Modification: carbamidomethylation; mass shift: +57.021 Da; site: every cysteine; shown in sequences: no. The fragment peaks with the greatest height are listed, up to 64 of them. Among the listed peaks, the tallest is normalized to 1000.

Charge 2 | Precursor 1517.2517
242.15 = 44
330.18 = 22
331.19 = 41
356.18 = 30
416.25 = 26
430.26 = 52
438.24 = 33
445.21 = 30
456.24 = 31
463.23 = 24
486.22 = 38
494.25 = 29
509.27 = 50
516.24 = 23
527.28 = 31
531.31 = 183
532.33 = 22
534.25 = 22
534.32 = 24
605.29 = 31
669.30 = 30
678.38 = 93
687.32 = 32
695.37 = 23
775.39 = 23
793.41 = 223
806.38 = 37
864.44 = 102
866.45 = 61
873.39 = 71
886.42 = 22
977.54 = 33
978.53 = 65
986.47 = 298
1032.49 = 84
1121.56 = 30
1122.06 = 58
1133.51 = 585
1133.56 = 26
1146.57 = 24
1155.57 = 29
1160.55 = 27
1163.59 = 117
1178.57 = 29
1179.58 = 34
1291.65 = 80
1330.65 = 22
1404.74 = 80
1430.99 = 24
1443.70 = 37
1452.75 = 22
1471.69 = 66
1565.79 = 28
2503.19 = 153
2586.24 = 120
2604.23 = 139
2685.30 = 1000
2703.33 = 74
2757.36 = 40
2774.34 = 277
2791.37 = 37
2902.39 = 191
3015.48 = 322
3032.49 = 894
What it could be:
  SAPTVACWLM[Oxidation]PLQSALQGELADFTVAQL | confident, 99%
Molecular formula: C135H213N33O42S2 | Precursor error: -3.3 ppm | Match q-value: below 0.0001 | Order not fixed by the main ion series: S1-V5, P11-Q13, S14-A15, G18-E19
Ion assignments:
m/z 242.15: y2-H2O
m/z 331.19: y3
m/z 430.26: y4
m/z 438.24: b5-H2O
m/z 456.24: b5
m/z 509.27: b6-H2O
m/z 527.28: b6
m/z 531.31: y5
m/z 669.30: b7-H2O
m/z 678.38: y6
m/z 687.32: b7
m/z 775.39: y7-H2O
m/z 793.41: y7
m/z 864.44: y8
m/z 873.39: b8
m/z 977.54: y9
m/z 986.47: b9
m/z 1133.51: b10
m/z 1146.57: y11-NH3
m/z 1163.59: y11
m/z 1291.65: y12
m/z 1404.74: y13
m/z 1471.69: b13
m/z 2503.19: b23
m/z 2586.24: b24-H2O
m/z 2604.23: b24
m/z 2685.30: b25-H2O
m/z 2703.33: b25
m/z 2757.36: b26-NH3
m/z 2774.34: b26
m/z 2902.39: b27

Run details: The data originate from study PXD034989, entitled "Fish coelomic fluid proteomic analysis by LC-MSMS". The sample was digested using trypsin. Analysis was carried out on timsTOF Pro.